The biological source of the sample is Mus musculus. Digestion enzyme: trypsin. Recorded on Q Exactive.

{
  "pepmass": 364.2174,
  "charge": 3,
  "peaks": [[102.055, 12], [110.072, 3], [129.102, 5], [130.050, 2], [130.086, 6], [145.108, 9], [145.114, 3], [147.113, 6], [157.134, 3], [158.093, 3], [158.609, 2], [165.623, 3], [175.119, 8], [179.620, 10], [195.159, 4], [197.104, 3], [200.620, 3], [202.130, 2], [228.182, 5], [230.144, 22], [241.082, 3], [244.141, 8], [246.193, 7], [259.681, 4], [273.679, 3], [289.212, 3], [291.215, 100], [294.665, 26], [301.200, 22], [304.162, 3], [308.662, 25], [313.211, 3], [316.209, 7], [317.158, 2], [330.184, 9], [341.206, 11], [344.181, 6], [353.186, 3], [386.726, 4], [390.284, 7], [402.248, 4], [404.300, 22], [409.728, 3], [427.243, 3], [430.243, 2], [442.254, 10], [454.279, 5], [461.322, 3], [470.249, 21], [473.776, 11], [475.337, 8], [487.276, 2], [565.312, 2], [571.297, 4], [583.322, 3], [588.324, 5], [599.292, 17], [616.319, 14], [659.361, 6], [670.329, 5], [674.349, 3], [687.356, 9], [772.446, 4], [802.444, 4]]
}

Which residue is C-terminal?
That is lysine (K).

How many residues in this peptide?
It has 7 residues.

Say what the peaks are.
imm E at 102.06, tag ion at 145.11, b2(2+) at 179.62, b1 at 202.13, b3(2+) at 244.14, y1 at 291.22, b4(2+) at 308.66, b2-NH3 at 341.21, b5(2+) at 344.18, y2 at 404.30, b3-NH3 at 470.25, y3 at 475.34, b3 at 487.28, a4 at 588.32, b4-NH3 at 599.29, b4 at 616.32, a5 at 659.36, b5-NH3 at 670.33, b5 at 687.36

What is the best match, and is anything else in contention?
[+144.1021]-GREEAIK[+144.1021]
Confidence in the match: 0.90